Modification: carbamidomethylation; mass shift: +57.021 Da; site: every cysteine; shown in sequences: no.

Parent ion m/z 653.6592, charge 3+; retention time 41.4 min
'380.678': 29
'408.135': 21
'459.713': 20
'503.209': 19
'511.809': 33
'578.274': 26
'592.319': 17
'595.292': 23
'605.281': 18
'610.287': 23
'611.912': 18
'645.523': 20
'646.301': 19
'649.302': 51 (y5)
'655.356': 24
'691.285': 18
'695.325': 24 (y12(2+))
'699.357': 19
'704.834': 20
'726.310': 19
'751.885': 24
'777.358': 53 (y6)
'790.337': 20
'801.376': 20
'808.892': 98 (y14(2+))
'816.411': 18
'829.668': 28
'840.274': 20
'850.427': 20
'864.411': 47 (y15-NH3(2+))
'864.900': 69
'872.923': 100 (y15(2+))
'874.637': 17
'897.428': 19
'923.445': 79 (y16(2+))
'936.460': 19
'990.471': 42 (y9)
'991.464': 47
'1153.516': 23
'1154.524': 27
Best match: LTQINVHYGGVQNLCSR
Confidence in the match: probable, 90%
Not ruled out: none close
PTMs: only the fixed ones
Monoisotopic mass: 1957.9792 Da
Mass error: -12.0 ppm
Share of listed intensity explained: 39%
Bond coverage: 7 of 16
Peptide ends: one end was not made by the enzyme
Order not fixed by the main ion series: I4-N5, V6-Y8, G9-V11, N13-R17

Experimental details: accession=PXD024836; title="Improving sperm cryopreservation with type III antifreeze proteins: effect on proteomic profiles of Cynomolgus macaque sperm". Recorded for this sample: organism: Macaca fascicularis; material: sperm. The digesting enzyme was trypsin. Spectra were acquired on timsTOF Pro.